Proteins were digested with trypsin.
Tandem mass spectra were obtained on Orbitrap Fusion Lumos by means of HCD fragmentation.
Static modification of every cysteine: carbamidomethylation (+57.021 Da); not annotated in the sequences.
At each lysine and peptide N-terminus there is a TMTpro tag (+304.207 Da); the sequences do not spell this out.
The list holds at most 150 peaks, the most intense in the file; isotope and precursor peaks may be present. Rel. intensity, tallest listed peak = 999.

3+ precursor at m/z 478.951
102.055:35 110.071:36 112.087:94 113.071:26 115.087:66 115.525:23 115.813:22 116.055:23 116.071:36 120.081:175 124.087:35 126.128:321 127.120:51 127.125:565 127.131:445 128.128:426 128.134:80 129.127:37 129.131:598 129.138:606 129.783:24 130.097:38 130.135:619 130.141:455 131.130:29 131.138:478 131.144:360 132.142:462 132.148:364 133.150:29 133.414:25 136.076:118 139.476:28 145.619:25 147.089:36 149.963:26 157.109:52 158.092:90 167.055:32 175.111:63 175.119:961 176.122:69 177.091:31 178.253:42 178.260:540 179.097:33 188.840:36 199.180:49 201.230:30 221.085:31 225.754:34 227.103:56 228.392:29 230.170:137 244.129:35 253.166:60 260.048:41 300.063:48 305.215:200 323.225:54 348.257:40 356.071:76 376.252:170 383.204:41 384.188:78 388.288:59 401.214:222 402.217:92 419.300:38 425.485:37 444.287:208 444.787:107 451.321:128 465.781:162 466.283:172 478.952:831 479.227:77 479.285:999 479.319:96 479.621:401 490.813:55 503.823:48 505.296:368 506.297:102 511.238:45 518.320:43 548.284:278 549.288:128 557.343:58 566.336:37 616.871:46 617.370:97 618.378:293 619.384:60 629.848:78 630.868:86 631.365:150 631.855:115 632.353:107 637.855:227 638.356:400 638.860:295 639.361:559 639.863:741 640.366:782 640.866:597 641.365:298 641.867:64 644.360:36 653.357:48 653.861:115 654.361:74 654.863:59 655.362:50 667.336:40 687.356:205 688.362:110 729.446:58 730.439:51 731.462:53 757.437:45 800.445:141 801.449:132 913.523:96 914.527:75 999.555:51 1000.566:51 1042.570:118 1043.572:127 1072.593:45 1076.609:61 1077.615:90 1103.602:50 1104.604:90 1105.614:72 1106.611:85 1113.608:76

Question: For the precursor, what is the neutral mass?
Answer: The value is 1433.831 Da, the product of (m/z − 1.00728) and 3.

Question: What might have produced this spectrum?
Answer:
* AELLRFPER (prob. 99%)

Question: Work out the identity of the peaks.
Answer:
  102.055 imm. E
  112.087 imm. R-NH3
  120.081 imm. F
  126.128 reporter ion
  127.120 reporter ion
  127.125 reporter ion
  127.131 reporter ion
  128.128 reporter ion
  128.134 reporter ion
  129.127 reporter ion
  129.131 reporter ion
  129.138 reporter ion
  130.135 reporter ion
  130.141 reporter ion
  131.138 reporter ion
  131.144 reporter ion
  132.142 reporter ion
  132.148 reporter ion
  133.150 reporter ion
  157.109 y1-H2O
  158.092 y1-NH3
  175.119 y1
  176.122 y1 isotope
  305.215 whole tag
  348.257 a1
  376.252 b1
  383.204 y3-H2O
  384.188 y3-NH3
  401.214 y3
  402.217 y3 isotope
  444.287 b5++
  444.787 b5++ isotope
  465.781 y7++
  466.283 y7++ isotope
  478.952 prec+++
  479.285 prec+++ isotope
  479.621 prec+++ 2nd isotope
  505.296 b2
  506.297 b2 isotope
  548.284 y4
  549.288 y4 isotope
  557.343 b7-H2O++
  618.378 b3
  619.384 b3 isotope
  630.868 b8++
  687.356 y5-NH3
  688.362 y5-NH3 isotope
  731.462 b4
  800.445 y6-NH3
  801.449 y6-NH3 isotope
  913.523 y7-NH3
  914.527 y7-NH3 isotope
  1042.570 y8-NH3
  1043.572 y8-NH3 isotope

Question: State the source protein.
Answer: Thymidylate kinase (Dtymk, P97930), residues 37 to 45.

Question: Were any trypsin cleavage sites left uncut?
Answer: The peptide has 1, after R5.

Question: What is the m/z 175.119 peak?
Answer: m/z 175.119 corresponds to y1, i.e. the last residue (R), charge 1+.

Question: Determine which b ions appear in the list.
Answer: b1, b2, b3, b4, b5 and b8.